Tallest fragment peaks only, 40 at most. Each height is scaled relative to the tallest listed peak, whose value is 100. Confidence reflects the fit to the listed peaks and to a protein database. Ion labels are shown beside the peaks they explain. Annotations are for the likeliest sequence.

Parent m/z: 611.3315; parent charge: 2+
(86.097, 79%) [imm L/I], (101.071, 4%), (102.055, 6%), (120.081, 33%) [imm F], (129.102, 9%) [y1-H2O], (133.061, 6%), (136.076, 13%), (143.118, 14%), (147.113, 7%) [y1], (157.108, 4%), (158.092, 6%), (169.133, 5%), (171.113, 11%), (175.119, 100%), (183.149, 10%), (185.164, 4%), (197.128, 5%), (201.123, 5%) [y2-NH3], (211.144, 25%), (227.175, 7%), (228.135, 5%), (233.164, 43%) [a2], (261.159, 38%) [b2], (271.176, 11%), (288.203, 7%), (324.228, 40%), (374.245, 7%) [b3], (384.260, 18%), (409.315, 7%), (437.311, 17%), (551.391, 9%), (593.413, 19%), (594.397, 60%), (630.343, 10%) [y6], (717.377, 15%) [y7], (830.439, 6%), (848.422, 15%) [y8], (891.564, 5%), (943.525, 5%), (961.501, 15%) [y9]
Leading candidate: LFLMSPIDSAK (0.99)
Modifications: none | Precursor error: +0.8 ppm | Cleavages seen: 5 of 10 | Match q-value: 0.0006 | Order not shown by the fragments: L1-F2, P6-A10

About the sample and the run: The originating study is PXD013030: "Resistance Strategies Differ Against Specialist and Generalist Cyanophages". Recorded for this sample: organism: Synechococcus; treatment: cyanophage infection. Cleavage enzyme: trypsin. Recorded with HCD fragmentation (instrument: Q Exactive).